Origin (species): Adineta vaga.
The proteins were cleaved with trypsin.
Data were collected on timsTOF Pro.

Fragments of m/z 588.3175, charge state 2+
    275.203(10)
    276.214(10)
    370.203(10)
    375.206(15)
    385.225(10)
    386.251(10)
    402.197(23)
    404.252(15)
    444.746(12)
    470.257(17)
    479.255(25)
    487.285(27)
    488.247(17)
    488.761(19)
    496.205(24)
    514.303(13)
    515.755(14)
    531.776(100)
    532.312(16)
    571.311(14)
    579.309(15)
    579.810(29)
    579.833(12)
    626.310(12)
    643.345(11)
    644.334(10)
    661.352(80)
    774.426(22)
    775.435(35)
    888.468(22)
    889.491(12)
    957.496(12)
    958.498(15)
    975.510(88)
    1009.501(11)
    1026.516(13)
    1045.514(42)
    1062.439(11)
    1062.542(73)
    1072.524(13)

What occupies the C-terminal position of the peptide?
Residue: lysine (K).

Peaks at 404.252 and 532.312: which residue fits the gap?
The gap equals 128.060 and corresponds to glutamine (Q), which has a residue mass of 128.059.

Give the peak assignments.
275.203 [y2 +KK], 404.252 [y3 +E], 532.312 [y4 +Q], 661.352 [y5 +E], 774.426 [y6 +L], 888.468 [y7 +N], 444.746 [y7++], 975.510 [y8 +S], 1062.542 [y9 +S], 531.776 [y9++], 402.197 [b4], 644.334 [b6 +LE], 514.303 [y4-H2O], 643.345 [y5-H2O], 957.496 [y8-H2O], 958.498 [y8-NH3], 479.255 [y8-H2O++], 1045.514 [y9-NH3], 626.310 [b6-H2O], 579.309 [p-H2O++], 579.810 [p-NH3++]

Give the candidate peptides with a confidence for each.
ISSNLEQEKK (99%)